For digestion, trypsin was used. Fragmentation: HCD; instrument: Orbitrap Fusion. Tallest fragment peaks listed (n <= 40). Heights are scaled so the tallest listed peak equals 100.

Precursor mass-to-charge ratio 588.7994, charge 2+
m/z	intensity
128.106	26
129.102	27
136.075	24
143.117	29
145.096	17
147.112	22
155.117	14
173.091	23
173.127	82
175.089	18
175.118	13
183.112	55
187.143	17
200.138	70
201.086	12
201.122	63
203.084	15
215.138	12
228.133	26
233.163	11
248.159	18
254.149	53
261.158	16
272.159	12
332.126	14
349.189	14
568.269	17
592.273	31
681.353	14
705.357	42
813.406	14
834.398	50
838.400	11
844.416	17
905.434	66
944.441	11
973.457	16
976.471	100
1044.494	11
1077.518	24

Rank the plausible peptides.
VTAAEINEAMK
Assignment confidence: firm, 99%

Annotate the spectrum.
- y1-H2O, 129.102
- internal-TA-CO, 145.096
- y1, 147.112
- internal-TA, 173.091
- a2, 173.127
- internal-AM-CO, 175.089
- b2-H2O, 183.112
- internal-IN-CO, 200.138
- internal-AE, 201.086
- b2, 201.122
- internal-AM, 203.084
- internal-IN, 228.133
- b3-H2O, 254.149
- b3, 272.159
- internal-EAM, 332.126
- y3, 349.189
- y5, 592.273
- b7-H2O, 681.353
- y6, 705.357
- y7, 834.398
- y8, 905.434
- y9, 976.471
- y10, 1077.518

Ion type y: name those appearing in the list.
y1, y3, y5, y6, y7, y8, y9 and y10.

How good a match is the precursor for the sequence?
The computed m/z is 588.8001; the error is therefore -1.2 ppm.

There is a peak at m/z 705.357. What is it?
Assignment for m/z 705.357: y6, i.e. the last 6 residues (INEAMK), charge 1+.

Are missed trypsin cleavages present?
None were missed.